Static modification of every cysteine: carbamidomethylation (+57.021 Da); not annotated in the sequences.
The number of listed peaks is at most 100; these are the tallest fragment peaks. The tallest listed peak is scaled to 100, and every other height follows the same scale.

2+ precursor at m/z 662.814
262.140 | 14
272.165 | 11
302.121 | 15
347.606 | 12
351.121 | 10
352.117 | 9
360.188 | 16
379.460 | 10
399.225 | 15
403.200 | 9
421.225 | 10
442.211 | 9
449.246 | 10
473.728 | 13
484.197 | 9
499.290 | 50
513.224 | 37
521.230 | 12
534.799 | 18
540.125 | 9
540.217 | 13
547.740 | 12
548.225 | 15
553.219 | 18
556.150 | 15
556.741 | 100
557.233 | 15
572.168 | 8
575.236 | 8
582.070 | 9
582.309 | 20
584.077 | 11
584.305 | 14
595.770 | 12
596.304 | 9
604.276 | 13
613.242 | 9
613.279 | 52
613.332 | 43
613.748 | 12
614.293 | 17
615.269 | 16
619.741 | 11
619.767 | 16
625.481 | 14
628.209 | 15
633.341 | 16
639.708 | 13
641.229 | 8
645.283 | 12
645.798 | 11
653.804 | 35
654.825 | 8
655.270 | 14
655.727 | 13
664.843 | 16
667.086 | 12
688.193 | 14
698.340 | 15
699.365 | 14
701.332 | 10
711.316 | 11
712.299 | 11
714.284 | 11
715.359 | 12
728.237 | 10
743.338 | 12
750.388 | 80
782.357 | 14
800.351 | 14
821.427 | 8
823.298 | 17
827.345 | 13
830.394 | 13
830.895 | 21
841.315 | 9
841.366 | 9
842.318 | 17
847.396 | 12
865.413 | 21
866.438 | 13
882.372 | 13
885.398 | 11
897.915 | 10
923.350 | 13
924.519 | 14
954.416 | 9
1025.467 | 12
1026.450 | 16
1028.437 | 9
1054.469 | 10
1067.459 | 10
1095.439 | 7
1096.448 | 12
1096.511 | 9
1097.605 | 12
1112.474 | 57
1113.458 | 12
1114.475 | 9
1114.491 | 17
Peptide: VLSCDHNGGLPR
Match confidence: firm, 99%
Elemental formula: C54H89N19O18S
Theoretical neutral mass: 1323.6354 Da
Cleavages seen: 8 of 11
Precursor neutral mass: 1323.613 Da
Termini: one end was not made by the enzyme
Residues the ladder does not order: G8-L10, P11-R12
Explained peaks:
ion	m/z
y2	272.165
y5	499.290
y6	613.332
y7	750.388
y8	865.413
y9²⁺	513.224
y10	1112.474
y10²⁺	556.741
y11²⁺	613.279
b5	575.236
b6	712.299
y6-NH3	596.304
y8-H2O	847.396
y10-NH3	1095.439
y10-H2O²⁺	547.740
y10-NH3²⁺	548.225
y11-H2O²⁺	604.276
b5-H2O	557.233
b9-NH3	923.350
precursor-H2O²⁺	653.804

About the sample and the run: Experimental condition: organism: Macaca fascicularis; material: sperm. The peptides result from digestion with trypsin. Run on timsTOF Pro.